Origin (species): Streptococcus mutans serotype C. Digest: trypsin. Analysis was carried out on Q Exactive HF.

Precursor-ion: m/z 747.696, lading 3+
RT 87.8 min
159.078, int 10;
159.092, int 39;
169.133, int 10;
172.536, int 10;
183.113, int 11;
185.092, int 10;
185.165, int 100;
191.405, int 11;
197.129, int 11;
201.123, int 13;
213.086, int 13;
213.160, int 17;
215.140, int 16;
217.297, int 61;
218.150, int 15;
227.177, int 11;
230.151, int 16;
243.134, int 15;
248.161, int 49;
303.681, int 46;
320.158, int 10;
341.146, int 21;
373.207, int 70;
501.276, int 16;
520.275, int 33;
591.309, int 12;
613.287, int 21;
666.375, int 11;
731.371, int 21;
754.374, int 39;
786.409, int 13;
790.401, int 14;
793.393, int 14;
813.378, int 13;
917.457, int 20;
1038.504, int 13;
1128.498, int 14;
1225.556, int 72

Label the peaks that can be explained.
373.207  y3
520.275  y4
591.309  y5
754.374  y6
1128.498  y9
1225.556  y10
613.287  y10²⁺
813.378  y13²⁺
731.371  b7
917.457  b8
341.146  PDQ internal
159.092  immonium W

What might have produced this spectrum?
  GIKVM(ox)ADWVPDQMYAFPEK	near certain, 99%

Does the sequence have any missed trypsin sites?
Number missed: 1, directly after K3.